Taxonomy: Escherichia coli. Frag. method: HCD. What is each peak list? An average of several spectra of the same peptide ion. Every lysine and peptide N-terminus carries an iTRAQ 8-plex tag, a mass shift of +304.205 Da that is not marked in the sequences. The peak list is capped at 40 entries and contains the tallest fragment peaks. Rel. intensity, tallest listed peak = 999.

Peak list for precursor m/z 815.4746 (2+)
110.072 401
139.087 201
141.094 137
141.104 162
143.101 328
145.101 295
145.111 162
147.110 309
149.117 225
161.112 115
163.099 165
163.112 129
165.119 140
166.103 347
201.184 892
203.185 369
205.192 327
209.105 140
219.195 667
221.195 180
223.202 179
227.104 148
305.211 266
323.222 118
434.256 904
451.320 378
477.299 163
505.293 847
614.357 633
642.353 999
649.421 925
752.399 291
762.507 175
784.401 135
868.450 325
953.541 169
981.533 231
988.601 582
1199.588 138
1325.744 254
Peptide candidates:
1) EAHPEIPTK, 0.99
PTMs: only the fixed ones
Theoretical neutral mass: 1628.9347 Da
Matched intensity: 54%
Bond coverage: 6 of 8
Protein: Lipoyl synthase (lipA, P60716)
Residues: 223-231
Labelled peaks:
110.072 401 immonium H
139.087 201 unassigned
141.094 137 unassigned
141.104 162 unassigned
143.101 328 unassigned
145.101 295 unassigned
145.111 162 unassigned
147.110 309 unassigned
149.117 225 unassigned
161.112 115 unassigned
163.099 165 unassigned
163.112 129 unassigned
165.119 140 unassigned
166.103 347 unassigned
201.184 892 unassigned
203.185 369 unassigned
205.192 327 unassigned
209.105 140 internal AH
219.195 667 unassigned
221.195 180 unassigned
223.202 179 unassigned
227.104 148 internal PE
305.211 266 intact tag
323.222 118 unassigned
434.256 904 b1
451.320 378 y1
477.299 163 a2
505.293 847 b2
614.357 633 a3
642.353 999 b3
649.421 925 y3
752.399 291 unassigned
762.507 175 y4
784.401 135 unassigned
868.450 325 b5
953.541 169 a6
981.533 231 b6
988.601 582 y6
1199.588 138 unassigned
1325.744 254 unassigned